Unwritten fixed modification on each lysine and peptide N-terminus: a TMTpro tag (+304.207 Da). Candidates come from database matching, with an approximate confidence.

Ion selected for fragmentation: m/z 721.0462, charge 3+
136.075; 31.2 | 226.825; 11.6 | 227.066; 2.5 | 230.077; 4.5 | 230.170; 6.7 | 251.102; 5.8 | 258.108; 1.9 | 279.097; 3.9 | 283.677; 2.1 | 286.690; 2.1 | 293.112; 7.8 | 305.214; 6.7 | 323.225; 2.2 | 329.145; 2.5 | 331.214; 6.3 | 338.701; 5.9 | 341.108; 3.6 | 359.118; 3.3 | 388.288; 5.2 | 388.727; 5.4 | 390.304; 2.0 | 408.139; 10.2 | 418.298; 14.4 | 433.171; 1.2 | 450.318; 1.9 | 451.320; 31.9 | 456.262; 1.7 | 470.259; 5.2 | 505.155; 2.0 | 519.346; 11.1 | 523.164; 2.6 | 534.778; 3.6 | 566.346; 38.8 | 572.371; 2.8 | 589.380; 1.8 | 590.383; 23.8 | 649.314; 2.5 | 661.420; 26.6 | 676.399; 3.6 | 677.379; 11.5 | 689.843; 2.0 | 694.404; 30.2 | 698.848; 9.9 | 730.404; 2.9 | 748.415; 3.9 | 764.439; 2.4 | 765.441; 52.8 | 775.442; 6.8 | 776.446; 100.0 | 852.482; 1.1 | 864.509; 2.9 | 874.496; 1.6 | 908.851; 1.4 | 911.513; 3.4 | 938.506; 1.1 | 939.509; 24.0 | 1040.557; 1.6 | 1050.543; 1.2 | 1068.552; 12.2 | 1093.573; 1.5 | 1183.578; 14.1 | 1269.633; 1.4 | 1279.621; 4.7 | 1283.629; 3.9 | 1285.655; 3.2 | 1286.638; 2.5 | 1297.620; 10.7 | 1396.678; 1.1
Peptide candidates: {"LTAADYEDNVAQDK": "99%"}
Elemental formula: C81[13C]14H151N19[15N]4O33; Theoretical neutral mass: 2160.1196 Da; Matched intensity: 84%; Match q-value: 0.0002; Neutral mass: 2160.117 Da; Residues whose order the peaks leave open: none
Fragment ions: 776.446 [b5], 765.441 [y4], 566.346 [y2], 451.320 [y1], 136.075 [Y immonium], 694.404 [y3], 661.420 [b4], 939.509 [b6], 590.383 [b3], 418.298 [b1], 1183.578 [b8], 1068.552 [b7], 677.379 [y3-17], 519.346 [b2], 1297.620 [b9], 408.139 [DYE internal], 293.112 [YE internal], 305.214 [tag ion], 338.701 [y3-18(2+)], 251.102 [DY-28 internal], 1279.621 [b9-18], 230.077 [DN internal], 279.097 [DY internal], 748.415 [y4-17], 341.108 [EDN-18 internal], 676.399 [y3-18], 911.513 [a6], 359.118 [EDN internal], 864.509 [y5], 572.371 [b3-18], 523.164 [DYED internal], 329.145 [DNV internal], 283.677 [y2(2+)], 390.304 [a1], 258.108 [AAD internal], 1040.557 [a7], 1093.573 [y7], 1269.633 [a9], 1050.543 [b7-18], 1396.678 [b10]

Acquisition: Digestion: trypsin. Mass spectrometer: Orbitrap Fusion Lumos.